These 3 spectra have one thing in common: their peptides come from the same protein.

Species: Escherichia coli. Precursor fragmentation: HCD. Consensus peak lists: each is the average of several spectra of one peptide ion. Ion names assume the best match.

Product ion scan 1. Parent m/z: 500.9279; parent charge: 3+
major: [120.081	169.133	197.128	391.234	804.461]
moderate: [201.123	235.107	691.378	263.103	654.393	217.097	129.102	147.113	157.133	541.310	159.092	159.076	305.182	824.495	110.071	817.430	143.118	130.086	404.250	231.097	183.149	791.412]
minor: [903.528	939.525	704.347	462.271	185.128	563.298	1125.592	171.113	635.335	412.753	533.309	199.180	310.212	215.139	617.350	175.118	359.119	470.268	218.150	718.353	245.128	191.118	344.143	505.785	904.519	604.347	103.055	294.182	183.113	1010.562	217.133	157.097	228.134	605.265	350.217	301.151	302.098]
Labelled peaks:
147.11 y(1)
218.15 y(2)
305.18 y(3)
404.25 y(4)
541.31 y(5)
654.39 y(6)
824.50 y(8)
412.75 y(8)++
939.53 y(9)
470.27 y(9)++
1010.56 y(10)
505.79 y(10)++
1125.59 y(11)
563.30 y(11)++
263.10 b(2)
129.10 y(1)-H2O
130.09 y(1)-NH3
201.12 y(2)-NH3
235.11 a(2)
143.12 int. GI-CO
159.08 int. SA
171.11 int. GI
302.10 int. DAD
344.14 int. DID
350.22 int. LHV
359.12 int. DADG
110.07 immonium H
120.08 immonium F
Top candidate: FDIDADGILHVSAK
Assignment confidence: almost certain, 99%

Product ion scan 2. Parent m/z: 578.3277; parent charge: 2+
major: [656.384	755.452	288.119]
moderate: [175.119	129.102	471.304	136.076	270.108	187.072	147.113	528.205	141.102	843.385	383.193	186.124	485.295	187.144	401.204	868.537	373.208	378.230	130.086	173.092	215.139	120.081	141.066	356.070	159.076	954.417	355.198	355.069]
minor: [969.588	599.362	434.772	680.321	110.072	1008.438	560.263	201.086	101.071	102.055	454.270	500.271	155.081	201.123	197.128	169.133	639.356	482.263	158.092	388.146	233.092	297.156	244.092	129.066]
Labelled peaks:
175.12 y(1)
471.30 y(4)
599.36 y(5)
656.38 y(6)
755.45 y(7)
378.23 y(7)++
868.54 y(8)
434.77 y(8)++
969.59 y(9)
485.30 y(9)++
187.07 b(2)
288.12 b(3)
401.20 b(4)
500.27 b(5)
158.09 y(1)-NH3
639.36 y(6)-NH3
270.11 b(3)-H2O
383.19 b(4)-H2O
482.26 b(5)-H2O
159.08 a(2)
373.21 a(4)
187.14 int. TL-CO
197.13 int. TL-H2O
215.14 int. TL
297.16 int. QPA
101.07 immonium Q
102.06 immonium E
Top candidate: GETLVGQPAKR
Assignment confidence: almost certain, 99%

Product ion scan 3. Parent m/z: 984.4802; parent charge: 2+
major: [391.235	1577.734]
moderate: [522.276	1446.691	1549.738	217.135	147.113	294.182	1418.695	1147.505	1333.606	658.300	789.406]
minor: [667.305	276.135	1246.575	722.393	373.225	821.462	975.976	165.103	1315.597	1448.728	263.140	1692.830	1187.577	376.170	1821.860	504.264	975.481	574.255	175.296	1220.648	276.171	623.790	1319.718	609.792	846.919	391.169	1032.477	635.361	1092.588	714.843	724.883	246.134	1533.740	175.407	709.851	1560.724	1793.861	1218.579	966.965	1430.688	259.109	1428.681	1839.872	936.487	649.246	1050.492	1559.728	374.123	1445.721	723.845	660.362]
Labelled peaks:
147.11 y(1)
294.18 y(2)
391.24 y(3)
522.28 y(4)
635.36 y(5)
722.39 y(6)
821.46 y(7)
936.49 y(8)
1092.59 y(9)
1220.65 y(10)
1319.72 y(11)
660.36 y(11)++
724.88 y(12)++
789.41 y(13)++
1692.83 y(14)
846.92 y(14)++
276.14 b(2)
649.25 b(5)
1032.48 b(8)
1147.51 b(9)
574.26 b(9)++
1246.58 b(10)
623.79 b(10)++
1333.61 b(11)
667.31 b(11)++
1446.69 b(12)
723.85 b(12)++
1577.73 b(13)
1821.86 b(15)
276.17 y(2)-H2O
373.23 y(3)-H2O
504.26 y(4)-H2O
259.11 b(2)-NH3
1315.60 b(11)-H2O
658.30 b(11)-H2O++
1428.68 b(12)-H2O
714.84 b(12)-H2O++
1559.73 b(13)-H2O
1218.58 a(10)
1418.70 a(12)
1549.74 a(13)
1793.86 a(15)
975.48 p-H2O++
975.98 p-NH3++
374.12 int. DEE
376.17 int. MPF
1560.72 b(13)-H2O isotope
Top candidate: FQDEEVQRDVSIMPFK
Assignment confidence: almost certain, 99%

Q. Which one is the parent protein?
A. Chaperone protein DnaK (dnaK, P0A6Y8).

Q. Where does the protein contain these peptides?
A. GETLVGQPAKR (46-56), FQDEEVQRDVSIMPFK (77-92), FDIDADGILHVSAK (476-489).

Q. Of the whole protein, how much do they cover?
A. Sequence coverage: 41/638 residues, 6%.